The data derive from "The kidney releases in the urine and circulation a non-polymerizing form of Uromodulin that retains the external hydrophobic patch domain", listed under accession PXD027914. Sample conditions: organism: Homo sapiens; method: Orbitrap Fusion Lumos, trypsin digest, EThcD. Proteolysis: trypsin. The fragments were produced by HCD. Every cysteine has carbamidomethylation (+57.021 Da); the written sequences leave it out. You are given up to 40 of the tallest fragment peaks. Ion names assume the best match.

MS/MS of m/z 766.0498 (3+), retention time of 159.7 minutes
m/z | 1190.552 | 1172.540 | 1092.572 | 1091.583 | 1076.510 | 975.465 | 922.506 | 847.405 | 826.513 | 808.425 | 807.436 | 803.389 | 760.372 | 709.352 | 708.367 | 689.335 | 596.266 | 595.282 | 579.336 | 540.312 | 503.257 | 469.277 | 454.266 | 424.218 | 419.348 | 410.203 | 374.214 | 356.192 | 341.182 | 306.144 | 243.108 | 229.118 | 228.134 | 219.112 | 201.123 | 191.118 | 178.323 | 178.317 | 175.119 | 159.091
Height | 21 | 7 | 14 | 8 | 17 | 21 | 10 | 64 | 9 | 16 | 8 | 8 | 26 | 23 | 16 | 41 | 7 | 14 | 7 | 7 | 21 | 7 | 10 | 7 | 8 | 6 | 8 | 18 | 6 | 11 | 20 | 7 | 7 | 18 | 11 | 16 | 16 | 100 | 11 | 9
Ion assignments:
  175.119 y1 +R
  374.214 y3 +QA
  503.257 y4 +E
  689.335 y5 +W
  760.372 y6 +A
  847.405 y7 +S
  975.465 y8 +Q
  1076.510 y9 +T
  1190.552 y10 +N
  219.112 b2 +AF
  306.144 b3 +S
  1172.540 y10-H2O
  191.118 a2
  201.123 internal-LS
  228.134 internal-LN
  341.182 internal-PGSV
  454.266 internal-PGSVL
  159.091 W immonium
Candidates, best first:
- AFSPGSVLSFLNTQSAWEQAR	high, 99%
Molecular formula: C103H154N28O32
Precursor error: -0.4 ppm
Bonds covered: 11 of 20
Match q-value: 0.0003
Observed mass: 2295.128 Da
Residues whose order the peaks leave open: A1-F2, P4-L11, Q19-A20